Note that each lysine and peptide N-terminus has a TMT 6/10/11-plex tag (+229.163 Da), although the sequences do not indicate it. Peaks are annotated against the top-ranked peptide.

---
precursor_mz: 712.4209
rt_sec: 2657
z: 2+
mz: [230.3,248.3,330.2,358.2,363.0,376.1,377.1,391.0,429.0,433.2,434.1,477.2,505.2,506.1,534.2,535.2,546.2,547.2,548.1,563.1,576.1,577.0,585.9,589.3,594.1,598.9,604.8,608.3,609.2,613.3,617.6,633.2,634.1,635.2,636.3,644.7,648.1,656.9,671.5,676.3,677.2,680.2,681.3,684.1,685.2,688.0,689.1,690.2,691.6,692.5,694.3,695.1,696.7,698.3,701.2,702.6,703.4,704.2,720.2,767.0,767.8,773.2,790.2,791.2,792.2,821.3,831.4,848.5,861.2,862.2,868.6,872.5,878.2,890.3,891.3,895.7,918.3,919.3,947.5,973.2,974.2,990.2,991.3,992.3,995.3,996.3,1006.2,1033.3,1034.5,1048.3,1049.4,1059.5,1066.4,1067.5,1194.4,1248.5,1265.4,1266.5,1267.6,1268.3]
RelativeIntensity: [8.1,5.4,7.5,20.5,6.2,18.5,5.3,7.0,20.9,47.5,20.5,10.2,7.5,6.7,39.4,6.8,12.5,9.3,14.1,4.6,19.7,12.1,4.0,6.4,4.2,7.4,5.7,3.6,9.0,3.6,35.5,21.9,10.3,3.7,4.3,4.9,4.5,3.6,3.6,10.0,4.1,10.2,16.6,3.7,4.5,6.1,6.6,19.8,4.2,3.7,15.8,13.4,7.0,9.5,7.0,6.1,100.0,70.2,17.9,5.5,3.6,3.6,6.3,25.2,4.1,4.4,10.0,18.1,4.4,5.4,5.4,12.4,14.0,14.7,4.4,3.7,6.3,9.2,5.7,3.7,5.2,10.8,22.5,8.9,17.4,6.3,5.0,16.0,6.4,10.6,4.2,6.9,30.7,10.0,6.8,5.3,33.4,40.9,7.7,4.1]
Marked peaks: y1+ +K at 376.1 | y2+ +T at 477.2 | y3+ +G at 534.2 | y4+ +V at 633.2 | y5+ +S at 720.2 | y7+ +FQ at 995.3 | y8+ +A at 1066.4 | b1+ +Q at 358.2 | b2+ +A at 429.0 | b3+ +F at 576.1 | b5+ +QS at 791.2 | b6+ +V at 890.3 | b7+ +G at 947.5 | b8+ +T at 1048.3 | b5-H2O+ at 773.2 | a3+ at 548.1 | precursor-H2O++ at 703.4 | y1+ 13C at 377.1 | y3+ 13C at 535.2 | y4+ 13C at 634.1 | b5+ 13C at 792.2 | b6+ 13C at 891.3 | y7+ 13C at 996.3 | y8+ 13C at 1067.5
Candidate: QAFQSVGTK (99%)
Mods: only the fixed ones; Chemical formula: C58[13C]8H108N14[15N]2O18; Monoisotopic mass: 1422.8237 Da; Cleavages seen: 8 of 8; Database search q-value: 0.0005; Species: Homo sapiens; Residues whose order the peaks leave open: none

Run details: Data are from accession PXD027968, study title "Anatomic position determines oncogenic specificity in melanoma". Organism: Homo sapiens. Recorded for this sample: strain: WM3918; material: melanoma cells; genotype: CRKL overexpression; extract: anti-V5 immunoprecipitation; multiplexed groups: V5-tagged CRKL bait (6 replicates) and untagged CRKL control (5 replicates). Enzymatic digestion was performed using trypsin. Fragmentation by CID; spectra measured on Orbitrap Fusion Lumos. The fragment scans are low resolution (about ±0.5 m/z).